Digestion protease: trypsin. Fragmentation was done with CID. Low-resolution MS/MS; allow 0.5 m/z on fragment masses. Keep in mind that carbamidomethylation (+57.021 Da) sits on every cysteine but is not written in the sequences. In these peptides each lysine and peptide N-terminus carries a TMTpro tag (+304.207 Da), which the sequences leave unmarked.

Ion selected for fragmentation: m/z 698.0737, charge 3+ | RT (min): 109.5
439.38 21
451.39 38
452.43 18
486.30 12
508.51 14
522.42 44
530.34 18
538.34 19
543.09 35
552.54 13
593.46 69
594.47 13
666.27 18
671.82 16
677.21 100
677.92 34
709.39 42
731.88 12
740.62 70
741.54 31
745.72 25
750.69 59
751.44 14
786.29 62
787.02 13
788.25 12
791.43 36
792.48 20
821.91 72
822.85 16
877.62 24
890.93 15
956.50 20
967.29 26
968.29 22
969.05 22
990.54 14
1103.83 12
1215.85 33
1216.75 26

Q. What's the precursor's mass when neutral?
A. 2091.199 Da, i.e. (m/z − 1.00728) × 3.

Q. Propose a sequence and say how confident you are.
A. {"DEELPTLLHFAAK": "secure, 99%"}

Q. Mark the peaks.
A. 439.38: y5++ | 451.39: y1 | 486.30: b6-H2O++ | 522.42: y2 | 543.09: b7-H2O++ | 552.54: y7++ | 593.46: y3 | 594.47: y3 M+1 | 677.21: b9++ | 740.62: y4 | 741.54: y4 M+1 | 750.69: b10++ | 786.29: b11++ | 791.43: b4 | 792.48: b4 M+1 | 821.91: b12++ | 877.62: y5 | 990.54: y6 | 1103.83: y7 | 1215.85: b8 | 1216.75: b8 M+1